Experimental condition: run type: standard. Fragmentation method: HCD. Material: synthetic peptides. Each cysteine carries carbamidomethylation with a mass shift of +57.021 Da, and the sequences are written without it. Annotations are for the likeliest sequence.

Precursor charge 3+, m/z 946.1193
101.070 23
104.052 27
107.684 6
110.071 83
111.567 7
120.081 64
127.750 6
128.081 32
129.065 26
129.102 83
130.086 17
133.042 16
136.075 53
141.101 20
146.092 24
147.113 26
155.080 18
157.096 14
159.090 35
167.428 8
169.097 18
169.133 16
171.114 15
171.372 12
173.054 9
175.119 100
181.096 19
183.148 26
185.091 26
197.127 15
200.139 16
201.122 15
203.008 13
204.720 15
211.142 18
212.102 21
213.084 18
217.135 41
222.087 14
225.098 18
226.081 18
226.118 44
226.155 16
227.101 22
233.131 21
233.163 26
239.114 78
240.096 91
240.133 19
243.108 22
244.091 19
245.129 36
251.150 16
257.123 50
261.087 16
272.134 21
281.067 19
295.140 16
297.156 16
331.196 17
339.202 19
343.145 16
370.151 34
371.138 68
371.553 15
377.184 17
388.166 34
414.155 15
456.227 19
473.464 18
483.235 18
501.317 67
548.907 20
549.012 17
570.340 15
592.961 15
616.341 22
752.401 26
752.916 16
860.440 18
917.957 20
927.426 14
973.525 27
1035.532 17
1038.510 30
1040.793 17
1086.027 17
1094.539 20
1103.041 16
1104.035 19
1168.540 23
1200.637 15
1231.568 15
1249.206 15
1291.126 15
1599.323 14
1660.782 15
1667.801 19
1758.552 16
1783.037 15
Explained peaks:
* 101.07 = a1
* 104.05 = imm. M
* 120.08 = imm. F
* 175.12 = y1
* 239.11 = b2-H2O
* 240.10 = b2-NH3
* 257.12 = b2
* 272.13 = y2-NH3
* 370.15 = b3-H2O
* 371.14 = b3-NH3
* 388.17 = b3
* 483.24 = b4-H2O
* 501.32 = y4
* 616.34 = y5
* 752.40 = y13(2+)
* 860.44 = y15(2+)
* 973.53 = y8-NH3
* 1038.51 = y18(2+)
* 1094.54 = y19-NH3(2+)
* 1103.04 = y19(2+)
* 1168.54 = b20(2+)
* 1200.64 = y10-NH3
Match: QQMIMENQNSENTAQVFARDLVNR (confidence 90%)
Chemical formula: C116H190N38O41S2
Calculated monoisotopic mass: 2835.3392 Da
Precursor error: -1.1 ppm
Intensity explained: 35%